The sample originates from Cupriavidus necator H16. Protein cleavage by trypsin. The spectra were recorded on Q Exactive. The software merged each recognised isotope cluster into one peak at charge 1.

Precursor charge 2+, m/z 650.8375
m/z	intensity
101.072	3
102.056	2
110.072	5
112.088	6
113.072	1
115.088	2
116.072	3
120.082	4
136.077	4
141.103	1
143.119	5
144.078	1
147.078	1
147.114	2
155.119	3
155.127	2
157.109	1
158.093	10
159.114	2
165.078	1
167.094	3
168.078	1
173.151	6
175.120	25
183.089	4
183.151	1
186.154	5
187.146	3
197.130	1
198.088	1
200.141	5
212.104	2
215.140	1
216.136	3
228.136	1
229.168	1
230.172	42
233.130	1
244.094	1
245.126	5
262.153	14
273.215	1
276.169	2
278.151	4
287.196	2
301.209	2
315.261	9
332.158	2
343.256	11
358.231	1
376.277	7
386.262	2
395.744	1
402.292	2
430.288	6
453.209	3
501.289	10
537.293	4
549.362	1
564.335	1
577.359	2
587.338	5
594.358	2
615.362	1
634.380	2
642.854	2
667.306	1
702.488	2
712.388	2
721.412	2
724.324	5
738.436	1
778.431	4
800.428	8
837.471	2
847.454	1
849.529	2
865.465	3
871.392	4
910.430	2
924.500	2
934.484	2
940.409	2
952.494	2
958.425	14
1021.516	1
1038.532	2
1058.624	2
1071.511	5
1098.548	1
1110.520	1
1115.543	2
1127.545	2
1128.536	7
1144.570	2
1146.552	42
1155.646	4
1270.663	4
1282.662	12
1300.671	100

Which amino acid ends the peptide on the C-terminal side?
R = arginine.

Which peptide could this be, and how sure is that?
[+229.1629]-LSFGSGSSSSR
Match confidence: 0.99

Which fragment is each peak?
immonium R-NH3	112.088
immonium F	120.082
y1-H2O	157.109
y1-NH3	158.093
y1	175.120
whole tag	230.172
y2-NH3	245.126
y2	262.153
a1	315.261
y3-NH3	332.158
b1	343.256
a2	402.292
b2	430.288
a3	549.362
b3	577.359
b4	634.380
y7	667.306
b5	721.412
y8	724.324
b6	778.431
a7	837.471
b7-H2O	847.454
b7	865.465
y9	871.392
a8	924.500
b8-H2O	934.484
y10-H2O	940.409
b8	952.494
y10	958.425
b9-H2O	1021.516
prec	1300.671

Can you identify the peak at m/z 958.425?
For m/z 958.425, the assignment is y10: the last 10 residues (SFGSGSSSSR), charge 1+.